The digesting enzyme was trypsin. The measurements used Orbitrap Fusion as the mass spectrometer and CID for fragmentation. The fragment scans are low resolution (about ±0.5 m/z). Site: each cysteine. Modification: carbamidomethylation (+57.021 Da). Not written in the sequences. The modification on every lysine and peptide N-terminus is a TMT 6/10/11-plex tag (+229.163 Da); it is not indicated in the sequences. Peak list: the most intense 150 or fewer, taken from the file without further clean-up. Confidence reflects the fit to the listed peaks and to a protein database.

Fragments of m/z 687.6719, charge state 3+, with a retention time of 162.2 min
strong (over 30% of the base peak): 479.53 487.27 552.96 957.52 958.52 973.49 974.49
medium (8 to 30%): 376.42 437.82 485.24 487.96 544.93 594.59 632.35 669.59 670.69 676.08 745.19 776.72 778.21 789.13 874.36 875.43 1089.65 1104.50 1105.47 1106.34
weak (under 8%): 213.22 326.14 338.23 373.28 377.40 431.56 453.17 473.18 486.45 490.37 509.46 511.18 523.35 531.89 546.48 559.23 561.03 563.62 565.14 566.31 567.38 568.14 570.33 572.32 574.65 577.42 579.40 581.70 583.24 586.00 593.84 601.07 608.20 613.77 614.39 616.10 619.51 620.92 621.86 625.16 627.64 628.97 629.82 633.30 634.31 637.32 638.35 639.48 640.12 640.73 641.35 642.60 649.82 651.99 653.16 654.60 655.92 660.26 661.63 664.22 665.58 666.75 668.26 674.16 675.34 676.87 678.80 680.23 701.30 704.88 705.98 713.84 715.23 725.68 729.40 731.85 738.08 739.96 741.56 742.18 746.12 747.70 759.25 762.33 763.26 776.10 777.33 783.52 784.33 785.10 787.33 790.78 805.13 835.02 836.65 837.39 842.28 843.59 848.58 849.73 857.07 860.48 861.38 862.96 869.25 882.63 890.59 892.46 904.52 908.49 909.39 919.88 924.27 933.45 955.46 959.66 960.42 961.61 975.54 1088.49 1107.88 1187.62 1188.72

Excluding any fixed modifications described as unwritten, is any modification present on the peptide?
No, none.

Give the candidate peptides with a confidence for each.
AEEWEVMPDLFFYR
Conf.: very high

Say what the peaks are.
479.53,y7++
957.52,y7+
958.52,y7+ M+1
552.96,b7++
973.49,b6+
487.27,b6++
544.93,y8++
1104.50,b7+
874.36,b5+
632.35,y4+
437.82,b5++
1105.47,b7+ M+1
789.13,b11++
594.59,y9++
485.24,y3+
860.48,y6+
1088.49,y8+
338.23,y2+
633.30,y4+ M+1
559.23,b3+
861.38,y6+ M+1
1187.62,y9+

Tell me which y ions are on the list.
y2, y3, y4, y6, y7, y8 and y9.

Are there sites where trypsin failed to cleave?
Zero missed sites.